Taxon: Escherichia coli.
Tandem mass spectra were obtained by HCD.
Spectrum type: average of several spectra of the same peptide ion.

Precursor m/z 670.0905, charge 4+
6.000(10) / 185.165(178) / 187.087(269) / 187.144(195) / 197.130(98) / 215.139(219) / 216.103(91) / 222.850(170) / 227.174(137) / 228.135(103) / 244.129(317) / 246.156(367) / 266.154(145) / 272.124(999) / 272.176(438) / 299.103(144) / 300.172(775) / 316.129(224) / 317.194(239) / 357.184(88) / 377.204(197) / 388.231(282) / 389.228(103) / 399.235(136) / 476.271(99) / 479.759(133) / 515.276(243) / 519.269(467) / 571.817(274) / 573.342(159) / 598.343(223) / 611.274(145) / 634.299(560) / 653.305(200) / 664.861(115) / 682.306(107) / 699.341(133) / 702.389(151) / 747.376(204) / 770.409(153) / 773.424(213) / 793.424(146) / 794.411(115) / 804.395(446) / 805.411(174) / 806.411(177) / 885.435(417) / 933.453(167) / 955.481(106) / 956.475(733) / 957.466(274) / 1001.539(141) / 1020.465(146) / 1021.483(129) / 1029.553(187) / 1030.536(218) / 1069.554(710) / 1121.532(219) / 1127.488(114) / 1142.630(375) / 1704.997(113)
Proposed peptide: LIHHAISGEALWEVTSEGLDMAAAR
Match confidence: secure
Other candidates: none in contention
Modifications: none
Elemental formula: C117H185N33O37S
Monoisotopic mass: 2676.3330 Da
Explained intensity: 41%
Protein match: Bifunctional protein PaaZ (paaZ, P77455)
Species: Escherichia coli
Fragment assignments:
m/z 246.156: y(2)
m/z 317.194: y(3)
m/z 388.231: y(4)
m/z 519.269: y(5)
m/z 634.299: y(6)
m/z 747.376: y(7)
m/z 804.395: y(8)
m/z 933.453: y(9)
m/z 1020.465: y(10)
m/z 1121.532: y(11)
m/z 227.174: b(2)
m/z 479.759: b(9)^2+
m/z 1029.553: b(10)
m/z 515.276: b(10)^2+
m/z 1142.630: b(11)
m/z 571.817: b(11)^2+
m/z 664.861: b(12)^2+
m/z 300.172: y(3)-NH3
m/z 1001.539: a(10)
m/z 389.228: y(4) M+1
m/z 805.411: y(8) M+1
m/z 806.411: y(8) M+2
m/z 1021.483: y(10) M+1